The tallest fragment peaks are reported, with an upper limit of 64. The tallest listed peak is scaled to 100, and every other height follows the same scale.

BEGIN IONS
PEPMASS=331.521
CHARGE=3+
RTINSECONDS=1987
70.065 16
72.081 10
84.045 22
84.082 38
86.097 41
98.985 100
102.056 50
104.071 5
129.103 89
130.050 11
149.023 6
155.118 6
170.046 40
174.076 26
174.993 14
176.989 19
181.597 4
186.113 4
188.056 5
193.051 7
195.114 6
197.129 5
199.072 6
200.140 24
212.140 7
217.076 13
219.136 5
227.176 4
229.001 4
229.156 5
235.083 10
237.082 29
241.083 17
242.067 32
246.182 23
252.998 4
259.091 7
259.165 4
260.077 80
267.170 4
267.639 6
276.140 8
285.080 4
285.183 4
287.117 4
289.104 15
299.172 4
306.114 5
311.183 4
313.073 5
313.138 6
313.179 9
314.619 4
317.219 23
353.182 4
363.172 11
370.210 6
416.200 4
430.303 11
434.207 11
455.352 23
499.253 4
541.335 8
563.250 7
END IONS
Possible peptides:
- KM[+15.9949]SAELAKV, 99%
Modifications: oxidation on M2 | Theoretical neutral mass: 991.5372 Da | Explained intensity: 30% | Protein match: La-related protein 1 (LARP1, Q6PKG0) | Neutral mass: 991.541 Da
Matched peaks: 246.182 [y2] | 317.219 [y3] | 430.303 [y4] | 276.140 [b2] | 363.172 [b3] | 434.207 [b4] | 563.250 [b5] | 229.156 [y2-NH3] | 541.335 [y5-H2O] | 212.140 [b2-CH4SO] | 299.172 [b3-CH4SO] | 370.210 [b4-CH4SO] | 416.200 [b4-H2O] | 499.253 [b5-CH4SO] | 72.081 [V immonium] | 84.045 [E-H2O immonium] | 84.082 [K-NH3 immonium] | 86.097 [L/I immonium] | 102.056 [E immonium]

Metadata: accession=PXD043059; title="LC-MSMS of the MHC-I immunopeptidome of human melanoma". This sample is of Homo sapiens origin. Tissue or cell lysis in CHAPS buffer, MHC I immunoprecipitation with W6/32 antibody beads, acid elution, C18 stage-tip peptide isolation; nanoLC-MS/MS on Orbitrap (Q Exactive HF / HF-X), positive mode, data-dependent acquisition. Recorded for this sample: extract: MHC class I immunoprecipitated peptides. Protease: none.